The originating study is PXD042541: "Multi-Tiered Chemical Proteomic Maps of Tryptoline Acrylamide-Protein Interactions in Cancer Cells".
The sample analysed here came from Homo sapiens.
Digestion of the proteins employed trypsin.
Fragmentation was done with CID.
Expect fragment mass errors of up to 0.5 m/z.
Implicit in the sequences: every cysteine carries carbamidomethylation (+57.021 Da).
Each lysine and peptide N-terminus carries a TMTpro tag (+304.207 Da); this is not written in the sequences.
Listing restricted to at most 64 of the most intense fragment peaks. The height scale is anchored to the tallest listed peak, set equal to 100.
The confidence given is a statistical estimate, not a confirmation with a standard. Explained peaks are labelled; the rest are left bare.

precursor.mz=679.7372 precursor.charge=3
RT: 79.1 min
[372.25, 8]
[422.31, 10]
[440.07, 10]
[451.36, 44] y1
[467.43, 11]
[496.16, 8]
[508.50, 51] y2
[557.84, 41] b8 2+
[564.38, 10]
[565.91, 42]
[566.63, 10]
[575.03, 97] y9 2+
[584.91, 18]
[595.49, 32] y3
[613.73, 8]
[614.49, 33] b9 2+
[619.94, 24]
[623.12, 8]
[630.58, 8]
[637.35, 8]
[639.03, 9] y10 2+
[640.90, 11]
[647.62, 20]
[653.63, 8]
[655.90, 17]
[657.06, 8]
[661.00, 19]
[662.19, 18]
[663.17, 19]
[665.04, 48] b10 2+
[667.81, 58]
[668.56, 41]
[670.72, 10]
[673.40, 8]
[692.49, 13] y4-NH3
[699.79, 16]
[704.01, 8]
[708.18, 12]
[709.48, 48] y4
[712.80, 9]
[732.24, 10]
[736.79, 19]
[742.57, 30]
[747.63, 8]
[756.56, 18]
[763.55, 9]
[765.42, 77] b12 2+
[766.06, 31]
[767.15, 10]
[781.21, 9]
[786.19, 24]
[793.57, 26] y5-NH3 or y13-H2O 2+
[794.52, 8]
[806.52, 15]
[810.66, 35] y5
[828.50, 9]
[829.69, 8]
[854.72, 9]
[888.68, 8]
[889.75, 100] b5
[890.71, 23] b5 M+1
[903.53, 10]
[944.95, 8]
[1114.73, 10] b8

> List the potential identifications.
ELTLQPGALTNSGK
How sure: 0.99
Lower-ranked matches: n/a

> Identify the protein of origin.
Sperm-associated antigen 5 (SPAG5, Q96R06), residues 28 to 41.